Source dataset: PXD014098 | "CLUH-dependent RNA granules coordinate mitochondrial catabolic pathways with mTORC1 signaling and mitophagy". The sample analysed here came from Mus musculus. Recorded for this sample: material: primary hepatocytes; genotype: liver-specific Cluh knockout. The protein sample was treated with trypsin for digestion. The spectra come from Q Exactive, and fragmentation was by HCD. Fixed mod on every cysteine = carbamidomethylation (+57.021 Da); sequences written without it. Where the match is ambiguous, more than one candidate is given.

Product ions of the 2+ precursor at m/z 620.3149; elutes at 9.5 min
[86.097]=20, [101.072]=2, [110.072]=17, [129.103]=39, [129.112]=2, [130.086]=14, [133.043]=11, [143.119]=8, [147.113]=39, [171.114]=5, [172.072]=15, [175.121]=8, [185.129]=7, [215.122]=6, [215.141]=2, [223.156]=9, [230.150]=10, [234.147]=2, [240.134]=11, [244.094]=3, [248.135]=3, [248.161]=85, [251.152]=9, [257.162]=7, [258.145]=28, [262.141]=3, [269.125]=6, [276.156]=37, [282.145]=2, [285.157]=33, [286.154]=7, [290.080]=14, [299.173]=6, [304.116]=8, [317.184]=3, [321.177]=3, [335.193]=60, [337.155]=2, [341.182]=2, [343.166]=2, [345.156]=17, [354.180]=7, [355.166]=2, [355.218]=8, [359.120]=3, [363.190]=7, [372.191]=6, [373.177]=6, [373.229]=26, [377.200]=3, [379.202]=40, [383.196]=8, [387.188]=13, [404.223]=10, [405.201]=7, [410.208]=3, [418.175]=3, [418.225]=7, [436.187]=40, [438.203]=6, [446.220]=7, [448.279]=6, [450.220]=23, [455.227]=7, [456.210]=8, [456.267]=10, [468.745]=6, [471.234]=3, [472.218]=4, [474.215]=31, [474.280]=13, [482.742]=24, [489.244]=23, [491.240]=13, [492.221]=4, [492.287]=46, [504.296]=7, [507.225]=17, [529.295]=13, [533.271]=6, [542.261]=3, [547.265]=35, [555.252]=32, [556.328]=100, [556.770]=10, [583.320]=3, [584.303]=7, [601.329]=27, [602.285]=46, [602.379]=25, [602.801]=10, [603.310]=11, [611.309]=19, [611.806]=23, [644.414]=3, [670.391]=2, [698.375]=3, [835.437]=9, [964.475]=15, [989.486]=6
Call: HIRQYHEEK, probability 98%
Monoisotopic mass: 1238.6156 Da
Error: -0.3 ppm
Backbone bonds with an ion: 5 of 8
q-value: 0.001
Protein match: Endoplasmic reticulum lectin 1 (Erlec1, Q8VEH8)
Species: Mus musculus
Observed mass: 1238.615 Da
Order taken from the database: H1-I2, R3-Y5
Assignments: 86.097: immonium L/I, 101.072: immonium Q, 110.072: immonium H, 129.103: y1-H2O, 130.086: y1-NH3, 147.113: y1, 223.156: a2, 251.152: b2, 258.145: y2-H2O, 276.156: y2, 341.182: b5-NH3++, 387.188: y3-H2O, 405.201: y3, 418.225: b6++, 482.742: b7++, 542.261: y4, 547.265: b8++, 611.309: parent-H2O++, 611.806: parent-NH3++, 698.375: b5, 835.437: b6, 964.475: b7, 989.486: y7